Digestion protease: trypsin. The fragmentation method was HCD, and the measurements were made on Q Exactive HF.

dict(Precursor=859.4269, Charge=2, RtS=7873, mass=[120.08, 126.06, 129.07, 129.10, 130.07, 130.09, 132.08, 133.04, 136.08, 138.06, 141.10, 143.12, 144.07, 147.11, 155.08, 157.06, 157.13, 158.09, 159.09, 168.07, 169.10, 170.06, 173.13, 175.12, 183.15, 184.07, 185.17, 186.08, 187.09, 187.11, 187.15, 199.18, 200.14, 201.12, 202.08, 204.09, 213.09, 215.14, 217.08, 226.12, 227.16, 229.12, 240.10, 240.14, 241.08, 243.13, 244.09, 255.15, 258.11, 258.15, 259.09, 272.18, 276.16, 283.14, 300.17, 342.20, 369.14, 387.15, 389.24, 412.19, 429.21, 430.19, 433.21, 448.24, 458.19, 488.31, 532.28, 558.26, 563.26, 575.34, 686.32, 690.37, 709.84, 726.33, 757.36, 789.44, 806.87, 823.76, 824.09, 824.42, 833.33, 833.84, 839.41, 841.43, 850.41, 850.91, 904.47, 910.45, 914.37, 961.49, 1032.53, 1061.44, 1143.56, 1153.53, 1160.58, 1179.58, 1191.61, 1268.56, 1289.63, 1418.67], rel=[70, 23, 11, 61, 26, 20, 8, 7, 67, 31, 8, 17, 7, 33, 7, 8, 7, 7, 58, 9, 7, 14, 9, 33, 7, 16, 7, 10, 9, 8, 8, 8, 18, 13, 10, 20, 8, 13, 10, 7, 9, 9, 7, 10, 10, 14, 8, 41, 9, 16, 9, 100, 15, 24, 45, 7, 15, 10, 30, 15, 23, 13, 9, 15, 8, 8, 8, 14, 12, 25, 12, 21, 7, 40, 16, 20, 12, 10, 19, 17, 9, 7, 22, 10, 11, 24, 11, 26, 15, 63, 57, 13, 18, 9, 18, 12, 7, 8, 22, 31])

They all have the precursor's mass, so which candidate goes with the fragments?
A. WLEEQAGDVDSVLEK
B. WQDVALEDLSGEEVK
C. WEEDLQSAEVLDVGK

It's A: WLEEQAGDVDSVLEK. The b and y ions that match come to 19 for A, 1 for B and 1 for C.

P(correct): 99%
Ion assignments: {"147.11": "y1", "276.16": "y2", "389.24": "y3", "488.31": "y4", "575.34": "y5", "690.37": "y6", "789.44": "y7", "904.47": "y8", "961.49": "y9", "1032.53": "y10", "1160.58": "y11", "1289.63": "y12", "1418.67": "y13", "709.84": "y13^2", "300.17": "b2", "429.21": "b3", "558.26": "b4", "686.32": "b5", "757.36": "b6", "129.10": "y1-H2O", "130.09": "y1-NH3", "258.15": "y2-H2O", "1143.56": "y11-NH3", "272.18": "a2", "850.41": "precursor-H2O^2", "850.91": "precursor-NH3^2", "244.09": "int. AGD", "342.20": "int. VLE", "369.14": "int. EEQ-H2O", "387.15": "int. EEQ", "458.19": "int. EEQA", "159.09": "immonium W"}